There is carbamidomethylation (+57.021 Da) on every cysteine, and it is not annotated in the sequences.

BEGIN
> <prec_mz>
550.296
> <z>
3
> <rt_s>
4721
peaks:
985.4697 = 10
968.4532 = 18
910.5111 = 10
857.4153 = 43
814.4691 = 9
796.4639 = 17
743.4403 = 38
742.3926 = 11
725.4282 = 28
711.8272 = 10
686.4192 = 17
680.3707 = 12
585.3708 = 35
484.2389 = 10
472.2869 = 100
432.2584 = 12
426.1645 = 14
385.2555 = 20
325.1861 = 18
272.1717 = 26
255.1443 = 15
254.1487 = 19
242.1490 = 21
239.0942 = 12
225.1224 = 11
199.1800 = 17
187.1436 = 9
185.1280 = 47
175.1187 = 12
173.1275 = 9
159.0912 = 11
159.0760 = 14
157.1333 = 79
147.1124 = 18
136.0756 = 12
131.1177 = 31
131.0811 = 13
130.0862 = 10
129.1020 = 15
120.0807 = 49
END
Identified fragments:
120.0807	immonium F
131.0811	int(SA-CO)
157.1333	a2
159.0760	int(SA)
175.1187	y1
185.1280	b2
254.1487	b3-H2O
255.1443	y2-NH3
272.1717	y2
325.1861	b4-H2O
385.2555	y3
472.2869	y4
585.3708	y5
686.4192	y6
725.4282	y7-H2O
743.4403	y7
796.4639	y8-H2O
814.4691	y8
910.5111	y9-H2O
Potential peptides:
- ALSAFGSSNAGTISLPR (0.50)
- AISAFGSSNAGTISLPR (0.50)
I/L variants: identical fragment masses.
Precursor neutral mass: 1647.866 Da

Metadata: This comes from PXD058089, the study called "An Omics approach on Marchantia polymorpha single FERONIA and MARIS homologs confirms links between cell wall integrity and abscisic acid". This one is from Marchantia polymorpha. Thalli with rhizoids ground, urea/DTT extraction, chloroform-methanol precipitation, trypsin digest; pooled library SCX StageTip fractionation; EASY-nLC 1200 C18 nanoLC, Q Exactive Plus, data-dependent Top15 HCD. The sample: run type: fraction series; material: thallus with rhizoids; pooled conditions: Tak-1, Tak-2, Mpfer-1, Mpmri-1; extract: strong cation exchange fractionation; fraction: SCX fraction 8. The protease used was trypsin. Instrument and fragmentation method: Q Exactive Plus, HCD.